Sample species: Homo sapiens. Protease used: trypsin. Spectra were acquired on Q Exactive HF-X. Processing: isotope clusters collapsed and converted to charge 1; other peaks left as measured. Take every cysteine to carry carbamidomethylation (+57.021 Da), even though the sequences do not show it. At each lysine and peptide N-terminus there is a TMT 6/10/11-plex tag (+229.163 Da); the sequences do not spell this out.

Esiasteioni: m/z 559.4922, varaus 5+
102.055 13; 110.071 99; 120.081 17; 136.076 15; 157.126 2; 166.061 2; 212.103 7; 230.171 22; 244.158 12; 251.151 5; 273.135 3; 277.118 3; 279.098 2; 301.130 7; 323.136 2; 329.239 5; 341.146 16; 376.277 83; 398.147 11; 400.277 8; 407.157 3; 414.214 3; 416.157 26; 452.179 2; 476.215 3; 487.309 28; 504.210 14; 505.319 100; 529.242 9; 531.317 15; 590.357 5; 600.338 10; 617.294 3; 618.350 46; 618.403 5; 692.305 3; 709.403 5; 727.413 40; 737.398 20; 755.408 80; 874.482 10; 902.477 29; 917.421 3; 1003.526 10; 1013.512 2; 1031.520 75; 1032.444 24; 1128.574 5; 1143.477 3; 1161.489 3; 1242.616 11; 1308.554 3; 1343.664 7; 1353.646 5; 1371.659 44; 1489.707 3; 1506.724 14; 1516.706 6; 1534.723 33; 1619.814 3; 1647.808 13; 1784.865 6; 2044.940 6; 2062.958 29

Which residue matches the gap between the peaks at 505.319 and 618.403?
The observed gap, 113.084, agrees with the residue mass of leucine or isoleucine (L/I), 113.084.

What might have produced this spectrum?
VAMSHFEPNEYIHYDLLEK
Est. probability: 99%
Next best: none close

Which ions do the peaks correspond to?
102.055 -> Imm-E, 110.071 -> Imm-H, 120.081 -> Imm-F, 136.076 -> Imm-Y, 212.103 -> int PN, 230.171 -> intact tag, 244.158 -> y2-H2O^2, 251.151 -> int IH, 273.135 -> int HY-CO, 277.118 -> int FE, 279.098 -> int YD, 301.130 -> int HY, 323.136 -> int EPN-H2O, 329.239 -> b1, 341.146 -> int EPN, 376.277 -> y1, 400.277 -> b2, 407.157 -> int NEY, 414.214 -> int YIH, 416.157 -> int HYD, 487.309 -> y2-H2O, 504.210 -> int PNEY, 505.319 -> y2, 529.242 -> int IHYD, 531.317 -> b3, 590.357 -> a4, 600.338 -> b4-H2O, 617.294 -> int PNEYI, 618.350 -> b4, 618.403 -> y3, 727.413 -> a5, 737.398 -> b5-H2O, 755.408 -> b5, 874.482 -> a6, 902.477 -> b6, 1003.526 -> a7, 1013.512 -> b7-H2O, 1031.520 -> b7, 1128.574 -> b8, 1242.616 -> b9, 1343.664 -> a10, 1353.646 -> b10-H2O, 1371.659 -> b10, 1506.724 -> a11, 1516.706 -> b11-H2O, 1534.723 -> b11, 1619.814 -> a12, 1647.808 -> b12, 1784.865 -> b13, 2044.940 -> b15-H2O, 2062.958 -> b15

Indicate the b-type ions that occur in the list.
b1, b2, b3, b4, b5, b6, b7, b8, b9, b10, b11, b12, b13 and b15.

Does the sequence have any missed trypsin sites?
No missed cleavages.